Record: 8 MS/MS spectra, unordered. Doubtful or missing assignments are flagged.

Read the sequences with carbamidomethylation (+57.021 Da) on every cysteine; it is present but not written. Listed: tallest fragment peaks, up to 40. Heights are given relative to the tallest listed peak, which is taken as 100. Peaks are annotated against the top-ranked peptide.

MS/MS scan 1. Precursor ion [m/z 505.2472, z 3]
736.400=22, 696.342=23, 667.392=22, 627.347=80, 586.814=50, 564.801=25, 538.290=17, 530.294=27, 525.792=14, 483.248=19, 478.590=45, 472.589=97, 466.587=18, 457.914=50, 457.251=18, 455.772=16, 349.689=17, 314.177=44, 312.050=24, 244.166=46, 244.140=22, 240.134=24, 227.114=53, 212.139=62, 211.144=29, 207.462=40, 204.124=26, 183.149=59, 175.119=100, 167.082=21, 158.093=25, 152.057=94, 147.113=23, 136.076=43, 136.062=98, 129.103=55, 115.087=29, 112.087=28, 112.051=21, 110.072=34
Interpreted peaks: 175.119 (y1 +R), 538.290 (y4 +SIY), 736.400 (y6 +PT), 244.140 (b2 +SR), 158.093 (y1-NH3), 586.814 (y10-H3PO4++), 227.114 (b2-NH3), 483.248 (b9-H3PO4++), 472.589 (p-H3PO4+++), 112.087 (immonium R-NH3), 136.076 (immonium Y)
Ranked matches:
1. SRPNS[+79.9663]RPTSIYR, uncertain
2. SRPNSRPTS[+79.9663]IYR, outside chance
3. SRPNSRPT[+79.9663]SIYR, outside chance
Too few site-determining ions to place the modification firmly.

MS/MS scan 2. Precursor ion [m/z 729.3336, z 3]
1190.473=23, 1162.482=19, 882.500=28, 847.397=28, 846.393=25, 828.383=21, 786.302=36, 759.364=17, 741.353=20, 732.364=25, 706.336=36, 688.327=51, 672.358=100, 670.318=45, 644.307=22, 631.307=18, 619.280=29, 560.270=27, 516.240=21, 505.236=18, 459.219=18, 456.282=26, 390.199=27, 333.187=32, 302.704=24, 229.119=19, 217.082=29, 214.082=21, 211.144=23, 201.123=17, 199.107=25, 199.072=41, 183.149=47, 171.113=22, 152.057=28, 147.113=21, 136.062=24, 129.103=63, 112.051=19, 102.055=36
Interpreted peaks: 147.113 (y1 +K), 390.199 (y4 +GGE), 786.302 (y8), 456.282 (b4), 672.358 (b6 +SE), 882.500 (b8 +PL), 129.103 (y1-H2O), 459.219 (y5-H3PO4), 560.270 (y6-H3PO4), 631.307 (y7-H3PO4), 688.327 (y8-H3PO4), 759.364 (y9-H3PO4), 846.393 (y10-H3PO4), 211.144 (b2-NH3), 102.055 (immonium E)
Ranked matches:
1. KVEVSEPLSGSESAGATS[+79.9663]GGEK, probable
2. KVEVSEPLSGSESAGAT[+79.9663]SGGEK, outside chance
Too few site-determining ions to place the modification firmly.
Mass error: +0.1 ppm

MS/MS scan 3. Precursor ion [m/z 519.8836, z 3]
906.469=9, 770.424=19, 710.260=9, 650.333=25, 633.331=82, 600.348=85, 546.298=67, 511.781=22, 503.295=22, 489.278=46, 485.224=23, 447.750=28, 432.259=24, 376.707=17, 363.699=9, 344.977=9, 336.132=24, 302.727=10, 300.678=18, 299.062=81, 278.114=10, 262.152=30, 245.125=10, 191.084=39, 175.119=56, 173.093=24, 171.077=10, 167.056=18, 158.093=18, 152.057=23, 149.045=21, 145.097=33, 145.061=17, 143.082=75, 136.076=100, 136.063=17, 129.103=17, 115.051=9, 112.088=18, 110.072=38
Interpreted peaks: 175.119 (y1 +R), 262.152 (y2 +S), 432.259 (y4 +GL), 489.278 (y5 +G), 546.298 (y6 +G), 633.331 (y7 +S), 906.469 (y10 +SSV), 158.093 (y1-NH3), 245.125 (y2-NH3), 110.072 (immonium H), 112.088 (immonium R-NH3)
Ranked matches:
1. S[+79.9663]MSEHSSVSGGGLSR, uncertain
2. SMS[+79.9663]EHSSVSGGGLSR, outside chance
3. SMSEHS[+79.9663]SVSGGGLSR, outside chance
Too few site-determining ions to place the modification firmly.

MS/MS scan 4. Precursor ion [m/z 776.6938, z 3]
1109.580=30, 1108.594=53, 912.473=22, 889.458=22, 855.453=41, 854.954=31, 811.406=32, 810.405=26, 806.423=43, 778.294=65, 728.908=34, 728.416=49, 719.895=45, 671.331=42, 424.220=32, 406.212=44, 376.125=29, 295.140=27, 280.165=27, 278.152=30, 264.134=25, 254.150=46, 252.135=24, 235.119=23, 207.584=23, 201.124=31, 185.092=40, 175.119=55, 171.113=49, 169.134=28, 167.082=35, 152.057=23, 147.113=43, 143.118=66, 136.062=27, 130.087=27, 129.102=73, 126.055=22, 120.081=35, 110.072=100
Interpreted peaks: 147.113 (y1 +K), 278.152 (y2 +M), 406.212 (y3 +Q), 671.331 (y5 +HQ), 912.473 (y7 +LQ), 1108.594 (y9 +PV), 806.423 (y14++), 854.954 (y15++ +P), 171.113 (b2 +VA), 129.102 (y1-H2O), 130.087 (y1-NH3), 889.458 (y16-H3PO4++), 254.150 (b3-H3PO4), 143.118 (a2), 235.119 (internal-PH), 110.072 (immonium H), 855.453 (y15++ 13C)
Ranked matches:
1. VAT[+79.9663]TS[+79.9663]PPPHATPVLQHQQMK, favoured
2. VATT[+79.9663]S[+79.9663]PPPHATPVLQHQQMK, outside chance
Too few site-determining ions to place the modification firmly.

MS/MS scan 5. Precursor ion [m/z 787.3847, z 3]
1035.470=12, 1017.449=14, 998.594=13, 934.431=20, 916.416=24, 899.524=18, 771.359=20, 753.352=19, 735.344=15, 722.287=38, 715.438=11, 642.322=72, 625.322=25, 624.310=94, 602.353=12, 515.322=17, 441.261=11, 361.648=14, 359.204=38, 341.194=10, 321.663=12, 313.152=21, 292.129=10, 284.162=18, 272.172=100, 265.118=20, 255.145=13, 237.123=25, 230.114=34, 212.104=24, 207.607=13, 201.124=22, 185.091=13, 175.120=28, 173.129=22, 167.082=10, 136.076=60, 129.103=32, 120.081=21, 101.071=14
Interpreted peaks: 175.120 (y1 +R), 272.172 (y2 +P), 359.204 (y3 +S), 642.322 (y6 +PAD), 321.663 (y6++), 771.359 (y7 +E), 934.431 (y8 +Y), 1035.470 (y9 +T), 515.322 (b5), 602.353 (b6 +S), 715.438 (b7 +I), 255.145 (y2-NH3), 341.194 (y3-H2O), 624.310 (y6-H2O), 313.152 (y6-NH3++), 753.352 (y7-H2O), 916.416 (y8-H2O), 1017.449 (y9-H2O), 899.524 (b9-H3PO4), 998.594 (b10-H3PO4), 167.082 (internal-SP-H2O), 173.129 (internal-SI-CO), 185.091 (internal-SP), 201.124 (internal-SI), 212.104 (internal-TQ-H2O), 230.114 (internal-TQ), 237.123 (internal-TY-CO), 265.118 (internal-TY), 101.071 (immonium Q), 136.076 (immonium Y)
Ranked matches:
1. KSSIVSIT[+79.9663]TVTQTYEPADSPR, outside chance
2. KSSIVSITTVT[+79.9663]QTYEPADSPR, outside chance
3. KSSIVSITT[+79.9663]VTQTYEPADSPR, outside chance
4. KSSIVSITTVTQTYEPADS[+79.9663]PR, outside chance
Too few site-determining ions to place the modification firmly.

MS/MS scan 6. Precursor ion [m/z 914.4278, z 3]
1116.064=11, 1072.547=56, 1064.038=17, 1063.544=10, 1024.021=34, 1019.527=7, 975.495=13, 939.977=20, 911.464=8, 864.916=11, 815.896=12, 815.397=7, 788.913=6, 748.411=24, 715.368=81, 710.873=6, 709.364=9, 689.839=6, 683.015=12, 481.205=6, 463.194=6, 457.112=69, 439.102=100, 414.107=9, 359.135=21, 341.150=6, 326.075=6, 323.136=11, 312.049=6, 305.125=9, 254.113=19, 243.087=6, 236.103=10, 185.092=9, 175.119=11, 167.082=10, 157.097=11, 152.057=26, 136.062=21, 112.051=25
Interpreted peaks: no ion series assigned
Ranked matches: no peptide assigned

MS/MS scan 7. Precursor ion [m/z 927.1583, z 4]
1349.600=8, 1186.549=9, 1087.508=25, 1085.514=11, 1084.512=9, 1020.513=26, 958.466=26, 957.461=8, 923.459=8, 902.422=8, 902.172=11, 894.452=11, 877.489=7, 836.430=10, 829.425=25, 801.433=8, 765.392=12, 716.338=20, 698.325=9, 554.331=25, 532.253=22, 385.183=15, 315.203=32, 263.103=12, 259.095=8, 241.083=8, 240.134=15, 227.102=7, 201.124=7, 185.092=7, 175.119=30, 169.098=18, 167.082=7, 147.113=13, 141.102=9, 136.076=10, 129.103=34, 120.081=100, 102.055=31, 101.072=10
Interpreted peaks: no ion series assigned
Ranked matches: no reliable match

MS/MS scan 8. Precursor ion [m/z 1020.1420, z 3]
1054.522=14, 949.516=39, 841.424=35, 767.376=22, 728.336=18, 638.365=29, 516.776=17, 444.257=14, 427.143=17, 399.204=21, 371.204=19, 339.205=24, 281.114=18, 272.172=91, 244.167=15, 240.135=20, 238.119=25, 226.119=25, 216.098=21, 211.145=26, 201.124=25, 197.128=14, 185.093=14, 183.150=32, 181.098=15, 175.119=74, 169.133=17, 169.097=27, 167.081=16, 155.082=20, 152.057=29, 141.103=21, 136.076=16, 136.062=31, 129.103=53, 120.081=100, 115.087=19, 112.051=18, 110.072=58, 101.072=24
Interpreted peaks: no ion series assigned
Ranked matches: none found

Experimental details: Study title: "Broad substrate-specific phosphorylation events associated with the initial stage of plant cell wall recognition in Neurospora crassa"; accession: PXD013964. The sample was sourced from Neurospora crassa. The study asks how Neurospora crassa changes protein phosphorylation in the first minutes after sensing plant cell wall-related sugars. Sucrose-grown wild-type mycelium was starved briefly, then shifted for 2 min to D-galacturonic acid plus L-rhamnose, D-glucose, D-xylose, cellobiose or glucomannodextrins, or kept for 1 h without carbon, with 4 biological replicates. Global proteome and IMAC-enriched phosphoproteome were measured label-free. Cleaved with trypsin. Data acquired on Q Exactive.